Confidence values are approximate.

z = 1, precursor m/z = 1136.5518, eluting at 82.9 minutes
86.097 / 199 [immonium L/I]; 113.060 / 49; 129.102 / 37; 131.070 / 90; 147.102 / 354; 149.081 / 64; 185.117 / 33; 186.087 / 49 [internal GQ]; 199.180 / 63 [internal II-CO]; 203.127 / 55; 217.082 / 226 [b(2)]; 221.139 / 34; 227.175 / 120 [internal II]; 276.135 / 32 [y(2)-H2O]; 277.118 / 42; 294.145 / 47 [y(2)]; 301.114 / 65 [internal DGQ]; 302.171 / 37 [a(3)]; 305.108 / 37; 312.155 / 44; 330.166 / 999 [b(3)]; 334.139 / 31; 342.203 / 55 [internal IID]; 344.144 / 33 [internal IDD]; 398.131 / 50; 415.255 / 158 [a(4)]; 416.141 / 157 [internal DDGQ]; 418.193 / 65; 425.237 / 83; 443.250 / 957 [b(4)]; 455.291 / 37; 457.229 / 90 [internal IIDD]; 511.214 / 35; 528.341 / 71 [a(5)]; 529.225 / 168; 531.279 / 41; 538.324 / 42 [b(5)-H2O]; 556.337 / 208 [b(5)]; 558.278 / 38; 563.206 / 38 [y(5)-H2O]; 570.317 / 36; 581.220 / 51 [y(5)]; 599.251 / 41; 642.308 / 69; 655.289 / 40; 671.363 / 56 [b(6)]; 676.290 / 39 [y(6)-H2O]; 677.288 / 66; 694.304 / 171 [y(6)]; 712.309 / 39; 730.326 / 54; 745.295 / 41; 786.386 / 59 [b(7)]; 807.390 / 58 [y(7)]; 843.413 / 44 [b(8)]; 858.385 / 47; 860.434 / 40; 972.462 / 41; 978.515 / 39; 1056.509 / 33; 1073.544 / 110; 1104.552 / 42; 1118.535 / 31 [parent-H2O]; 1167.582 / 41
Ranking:
- SEIIIDDGQF 99%
Mods: none | Molecular formula: C50H77N11O19 | Mass error: +4.2 ppm | Cleavages seen: 7 of 9 | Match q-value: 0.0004 | Protein match: Glycerophosphocholine phosphodiesterase GPCPD1 (GPCPD1, Q9NPB8) | Location: 104-113 | Protein's organism: Homo sapiens | Neutral mass: 1135.545 Da | Stretches of unproven order: S1-E2, Q9-F10

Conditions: Taxonomy: Homo sapiens. Keep in mind that nobody digested this sample with a protease before measuring it. MS/MS on Q Exactive, fragmentation by HCD.